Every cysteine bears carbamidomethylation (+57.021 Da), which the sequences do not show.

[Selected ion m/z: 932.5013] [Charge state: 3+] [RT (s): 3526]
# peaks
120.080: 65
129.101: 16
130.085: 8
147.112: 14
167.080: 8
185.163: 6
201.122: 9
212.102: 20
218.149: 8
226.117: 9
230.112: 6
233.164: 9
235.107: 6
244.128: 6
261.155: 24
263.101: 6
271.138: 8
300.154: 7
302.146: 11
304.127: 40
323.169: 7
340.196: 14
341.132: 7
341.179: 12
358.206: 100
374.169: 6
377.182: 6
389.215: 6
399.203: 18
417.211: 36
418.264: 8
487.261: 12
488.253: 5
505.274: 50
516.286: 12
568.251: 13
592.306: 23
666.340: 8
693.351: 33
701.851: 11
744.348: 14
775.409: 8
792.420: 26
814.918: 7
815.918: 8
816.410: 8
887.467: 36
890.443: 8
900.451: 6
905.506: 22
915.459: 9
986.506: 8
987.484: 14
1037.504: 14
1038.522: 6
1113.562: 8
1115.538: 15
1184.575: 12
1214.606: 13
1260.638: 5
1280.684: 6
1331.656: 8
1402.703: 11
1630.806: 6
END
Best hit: [+42.0106]-NFIVQSRPEFAALDFILVTSFPNK - fairly confident, 90%
Formula: C132H199N31O36 | Precursor error: +4.5 ppm | Bonds covered: 18 of 23 | Protein's organism: Homo sapiens | Neutral mass: 2794.482 Da
Annotated peaks: F immonium 120.080; y1-H2O 129.101; y1-NH3 130.085; y1 147.112; int VT 201.122; int PN 212.102; int SF 235.107; y2-NH3 244.128; y2 261.155; int DF 263.101; int ALD 300.154; b2 304.127; y3-H2O 340.196; y3-NH3 341.179; y3 358.206; int PEF 374.169; a3 389.215; b3-H2O 399.203; b3 417.211; y4-H2O 487.261; y4-NH3 488.253; y4 505.274; b4 516.286; y5 592.306; b11^2+ 666.340; y6 693.351; b12^2+ 701.851; y7 792.420; b14^2+ 815.918; b7 887.467; y8 905.506; b9 1113.562; b10 1260.638; y11 1280.684; b11 1331.656; b12 1402.703; b14 1630.806

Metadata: Biological source: Homo sapiens. Cleavage enzyme: trypsin. Fragmentation method: HCD.